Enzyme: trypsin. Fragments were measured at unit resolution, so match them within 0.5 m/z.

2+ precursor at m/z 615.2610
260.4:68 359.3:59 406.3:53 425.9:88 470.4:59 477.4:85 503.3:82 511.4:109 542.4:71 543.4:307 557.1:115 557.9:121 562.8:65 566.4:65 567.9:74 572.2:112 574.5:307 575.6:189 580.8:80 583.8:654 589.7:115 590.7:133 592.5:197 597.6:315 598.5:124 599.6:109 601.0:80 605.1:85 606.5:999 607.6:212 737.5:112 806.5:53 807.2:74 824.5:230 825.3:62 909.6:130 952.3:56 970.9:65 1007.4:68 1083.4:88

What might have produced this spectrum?
SGNM[Oxidation]SNM[Oxidation]SELK [99%]

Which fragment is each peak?
260.4 = y2+; 406.3 = b4+; 477.4 = y8-H2O++; 543.4 = y9++; 562.8 = y10-H2O++; 572.2 = y10++; 606.5 = prec-H2O++; 737.5 = y6+; 806.5 = y7-H2O+; 824.5 = y7+; 825.3 = y7+ isotope; 952.3 = b9-H2O+; 1083.4 = b10+

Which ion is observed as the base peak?
You are looking at prec-H2O++ at m/z 606.5, which corresponds to the whole peptide after loss of water.

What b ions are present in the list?
b4 and b10.